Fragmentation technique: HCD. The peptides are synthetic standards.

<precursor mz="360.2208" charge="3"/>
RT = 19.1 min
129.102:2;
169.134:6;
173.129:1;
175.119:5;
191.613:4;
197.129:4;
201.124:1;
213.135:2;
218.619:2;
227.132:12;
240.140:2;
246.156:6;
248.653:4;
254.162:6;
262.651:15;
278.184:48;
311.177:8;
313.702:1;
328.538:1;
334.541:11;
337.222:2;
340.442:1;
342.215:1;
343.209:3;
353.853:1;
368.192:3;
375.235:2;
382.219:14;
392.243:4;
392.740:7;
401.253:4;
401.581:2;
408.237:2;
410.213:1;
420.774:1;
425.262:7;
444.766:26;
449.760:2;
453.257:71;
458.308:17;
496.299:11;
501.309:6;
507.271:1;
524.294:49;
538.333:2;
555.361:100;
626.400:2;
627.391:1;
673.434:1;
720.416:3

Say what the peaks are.
y1 = 175.119; y2 = 246.156; y4 = 458.308; y5 = 555.361; y5++ = 278.184; y6 = 626.400; y6++ = 313.702; b2 = 254.162; b3 = 382.219; b3++ = 191.613; b4 = 453.257; b4++ = 227.132; b5 = 524.294; b5++ = 262.651; b6++ = 311.177; b7 = 720.416; y3-NH3 = 342.215; y5-NH3 = 538.333; b4-NH3++ = 218.619; b5-NH3 = 507.271; a4 = 425.262; a5 = 496.299; internal PV-CO = 169.134; internal PV = 197.129; internal PQAA = 368.192

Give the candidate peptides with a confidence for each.
RPQAAPVLAR
Confidence: 99%

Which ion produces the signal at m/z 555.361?
Peak at m/z 555.361, assigned y5: the last 5 residues (PVLAR), charge 1+.

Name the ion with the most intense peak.
At m/z 555.361 the ion is y5, which denotes the last 5 residues (PVLAR), charge 1+.

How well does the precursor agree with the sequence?
The mass error is -0.1 ppm, as the calculated m/z is 360.2208.

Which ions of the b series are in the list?
b2, b3, b4, b5, b6 and b7.